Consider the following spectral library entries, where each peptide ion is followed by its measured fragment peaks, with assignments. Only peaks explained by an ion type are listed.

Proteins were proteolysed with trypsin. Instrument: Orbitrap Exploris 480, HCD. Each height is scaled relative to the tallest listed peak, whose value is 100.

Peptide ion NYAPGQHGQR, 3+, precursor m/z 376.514
110.071;19 (immonium H)
136.075;45 (immonium Y)
155.081;11 (internal PG)
175.118;23 (y1)
249.130;15 (y4++)
250.117;37 (a2)
260.467;18 (y7+++)
261.086;9 (b2-NH3)
278.113;7 (b2)
283.139;12 (internal PGQ)
304.648;11 (y5-NH3++)
341.671;20 (y6++)
360.197;33 (y3)
381.685;12 (y7-NH3++)
390.197;100 (y7++)
425.713;15 (y8++)
497.254;32 (y4)
625.313;9 (y5)
682.335;38 (y6)
779.387;15 (y7)
Confidence in the match: 99%

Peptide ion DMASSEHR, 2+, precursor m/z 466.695
110.071;8 (immonium H)
112.086;3 (immonium R-NH3)
131.081;3 (internal AS-CO)
158.091;2 (y1-NH3)
159.075;3 (internal AS)
175.089;5 (internal MA-CO)
175.118;27 (y1)
203.084;2 (internal MA)
219.079;100 (a2)
229.063;4 (b2-H2O)
247.073;43 (b2)
264.629;2 (y4++)
295.149;4 (y2-NH3)
299.140;2 (y5-H2O++)
308.145;8 (y5++)
312.176;30 (y2)
318.110;7 (b3)
334.658;2 (y6-H2O++)
343.662;6 (y6++)
441.223;5 (y3)
511.224;2 (y4-NH3)
528.250;24 (y4)
597.273;4 (y5-H2O)
598.258;5 (y5-NH3)
615.281;64 (y5)
668.308;8 (y6-H2O)
669.297;8 (y6-NH3)
686.318;91 (y6)
Confidence in the match: 99%

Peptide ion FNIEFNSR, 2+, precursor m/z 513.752
120.080;100 (immonium F)
158.092;3 (y1-NH3)
175.118;10 (y1)
200.139;7 (internal NI-CO)
215.138;2 (internal IE-CO)
228.134;2 (internal NI)
234.123;7 (a2)
243.133;4 (internal IE)
245.091;13 (b2-NH3)
245.124;4 (y2-NH3)
262.118;40 (b2)
262.149;3 (y2)
358.172;2 (b3-NH3)
359.166;5 (y3-NH3)
376.193;8 (y3)
506.234;4 (y4-NH3)
523.261;44 (y4)
634.291;8 (b5-NH3)
652.303;51 (y5)
765.386;45 (y6)
862.402;7 (y7-NH3)
879.429;15 (y7)
Confidence in the match: 99%

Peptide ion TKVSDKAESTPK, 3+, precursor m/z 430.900
129.102;100 (y1-H2O)
130.085;4 (y1-NH3)
147.112;8 (y1)
159.112;3 (internal VS-CO)
187.107;3 (internal VS)
201.086;2 (internal AE)
212.138;4 (b2-H2O)
226.154;7 (y2-H2O)
230.149;10 (b2)
244.129;3 (internal DK)
244.164;25 (y2)
329.218;4 (b3)
380.712;5 (y7++)
438.226;4 (y8++)
481.741;19 (y9++)
513.262;4 (b5-H2O)
522.270;3 (y10-H2O++)
531.275;19 (b5)
543.277;2 (y5-H2O)
561.281;6 (y5)
595.321;2 (y11++)
632.320;14 (y6)
875.444;3 (y8)
962.475;5 (y9)
Confidence in the match: 99%

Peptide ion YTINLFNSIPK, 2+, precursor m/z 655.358
129.102;47 (y1-H2O)
136.075;98 (immonium Y)
147.112;39 (y1)
237.122;63 (a2)
244.165;100 (y2)
247.107;38 (b2-H2O)
265.118;45 (b2)
427.248;53 (y4-NH3)
558.319;27 (y5)
932.511;46 (y8)
Confidence in the match: 99%

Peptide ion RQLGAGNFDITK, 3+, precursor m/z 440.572
120.080;19 (immonium F)
129.102;100 (y1-H2O)
130.086;13 (y1-NH3)
147.112;19 (y1)
248.161;9 (y2)
285.166;14 (b2)
398.253;5 (b3)
455.270;19 (b4)
476.270;5 (y4)
498.315;8 (a5)
518.280;5 (y10++)
526.310;6 (b5)
583.329;7 (b6)
623.339;6 (y5)
697.369;6 (b7)
Confidence in the match: 99%